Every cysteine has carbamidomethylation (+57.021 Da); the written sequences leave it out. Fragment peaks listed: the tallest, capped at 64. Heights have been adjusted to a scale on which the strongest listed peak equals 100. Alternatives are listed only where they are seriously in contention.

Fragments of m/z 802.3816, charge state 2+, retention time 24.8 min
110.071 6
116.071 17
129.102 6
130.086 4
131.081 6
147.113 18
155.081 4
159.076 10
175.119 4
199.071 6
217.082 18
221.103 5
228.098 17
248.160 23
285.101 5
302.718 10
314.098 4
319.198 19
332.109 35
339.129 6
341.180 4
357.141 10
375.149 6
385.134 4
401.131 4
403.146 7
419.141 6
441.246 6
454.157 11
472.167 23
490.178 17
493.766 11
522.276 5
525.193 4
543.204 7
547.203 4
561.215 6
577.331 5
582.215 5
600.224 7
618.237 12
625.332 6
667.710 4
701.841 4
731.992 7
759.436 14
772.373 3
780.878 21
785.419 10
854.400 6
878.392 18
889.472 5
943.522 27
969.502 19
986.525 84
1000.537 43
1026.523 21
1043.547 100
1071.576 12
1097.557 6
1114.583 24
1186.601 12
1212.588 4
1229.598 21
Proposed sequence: ASSEDAGPSPQ[Deamidated]TRATK
P(correct): 98%
Modifications: deamidation on Q11 | Error: +0.1 ppm | Cleavages seen: 9 of 15 | Observed mass: 1602.749 Da
Labelled peaks: 1043.547: y10, 986.525: y9, 332.109: internal SED, 1114.583: y11, 248.160: y2, 472.167: b5-H2O, 1026.523: y10-NH3, 319.198: y3, 969.502: y9-NH3, 217.082: internal SE, 147.113: y1, 490.178: b5, 228.098: b3-H2O, 618.237: b7, 493.766: y9^2, 785.419: y7-NH3, 159.076: b2, 357.141: b4-H2O, 543.204: b6-H2O, 403.146: internal SEDA, 600.224: b7-H2O, 199.071: internal SE-H2O, 129.102: y1-H2O, 419.141: internal SSED, 375.149: b4, 131.081: a2, 561.215: b6, 1097.557: y11-NH3, 522.276: y10^2, 889.472: y8, 314.098: internal SED-H2O, 1212.588: y12-NH3, 155.081: internal GP, 130.086: y1-NH3

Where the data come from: Source species: Homo sapiens. The sample: material: saliva; clinical group: healthy; fraction: 8. Digest: trypsin. Acquired with HCD fragmentation.